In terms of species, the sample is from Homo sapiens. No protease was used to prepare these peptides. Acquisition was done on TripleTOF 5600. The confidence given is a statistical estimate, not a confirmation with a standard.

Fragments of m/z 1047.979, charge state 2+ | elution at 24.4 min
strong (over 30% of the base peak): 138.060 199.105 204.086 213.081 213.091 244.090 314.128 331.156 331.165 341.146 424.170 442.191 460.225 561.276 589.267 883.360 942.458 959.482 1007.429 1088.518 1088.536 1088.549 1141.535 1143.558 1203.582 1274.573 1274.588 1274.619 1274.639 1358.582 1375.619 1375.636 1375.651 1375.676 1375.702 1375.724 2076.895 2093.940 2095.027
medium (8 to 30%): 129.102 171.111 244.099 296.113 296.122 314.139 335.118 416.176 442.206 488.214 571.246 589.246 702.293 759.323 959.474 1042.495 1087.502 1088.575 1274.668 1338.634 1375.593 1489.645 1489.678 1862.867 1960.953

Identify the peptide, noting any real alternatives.
TPDQFMTADETRNLQNVD
Chance of being right: 0.99

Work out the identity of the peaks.
341.146: internal PDQ
1375.651: y12
589.267: b5
442.191: b4
959.482: y8
199.105: b2
1203.582: y10
1088.536: y9
942.458: y8-17
1358.582: y12-17
424.170: b4-18
1274.588: y11
1007.429: b9
561.276: a5
171.111: a2
488.214: internal PDQF
1375.593: b12-18
1489.645: b13-18
1862.867: b16
296.122: b3-18
314.139: b3
571.246: b5-18
702.293: b6-18

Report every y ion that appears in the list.
y8, y9, y10, y11 and y12.

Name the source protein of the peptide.
CD44 antigen (CD44, P16070), residues 720 to 737.

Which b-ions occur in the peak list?
b2, b3, b4, b5, b9 and b16.